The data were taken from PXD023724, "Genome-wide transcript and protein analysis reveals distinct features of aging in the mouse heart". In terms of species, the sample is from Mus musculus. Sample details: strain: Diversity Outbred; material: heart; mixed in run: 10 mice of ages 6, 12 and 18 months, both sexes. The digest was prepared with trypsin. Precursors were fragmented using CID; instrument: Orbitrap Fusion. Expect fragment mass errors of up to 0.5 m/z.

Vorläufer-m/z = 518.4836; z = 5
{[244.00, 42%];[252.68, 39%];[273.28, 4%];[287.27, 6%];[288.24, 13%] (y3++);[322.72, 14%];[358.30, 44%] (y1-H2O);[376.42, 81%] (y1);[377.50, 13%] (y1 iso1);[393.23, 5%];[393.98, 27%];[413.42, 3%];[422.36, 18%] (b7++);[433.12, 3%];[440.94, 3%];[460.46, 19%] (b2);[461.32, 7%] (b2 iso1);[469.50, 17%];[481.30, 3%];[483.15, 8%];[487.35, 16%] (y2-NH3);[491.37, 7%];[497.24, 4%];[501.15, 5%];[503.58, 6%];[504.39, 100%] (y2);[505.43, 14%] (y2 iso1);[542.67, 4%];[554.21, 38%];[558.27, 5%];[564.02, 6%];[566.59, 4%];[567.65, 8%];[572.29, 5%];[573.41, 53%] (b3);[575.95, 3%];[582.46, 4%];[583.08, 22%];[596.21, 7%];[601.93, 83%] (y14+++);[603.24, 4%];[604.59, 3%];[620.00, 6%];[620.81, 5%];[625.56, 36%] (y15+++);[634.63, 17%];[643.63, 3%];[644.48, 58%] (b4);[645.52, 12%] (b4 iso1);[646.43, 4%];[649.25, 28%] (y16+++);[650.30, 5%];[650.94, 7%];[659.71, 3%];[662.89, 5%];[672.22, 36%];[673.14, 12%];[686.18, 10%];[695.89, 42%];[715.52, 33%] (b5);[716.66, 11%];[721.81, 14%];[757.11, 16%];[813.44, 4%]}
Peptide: (tmt)-MVLAAAGGVEHQQLLDLAQK(tmt), carrying a calcium ion in place of two protons (+37.947 Da) at an undetermined site
How sure: high
Also possible: none found
Protein's organism: Mus musculus | Neutral mass: 2587.382 Da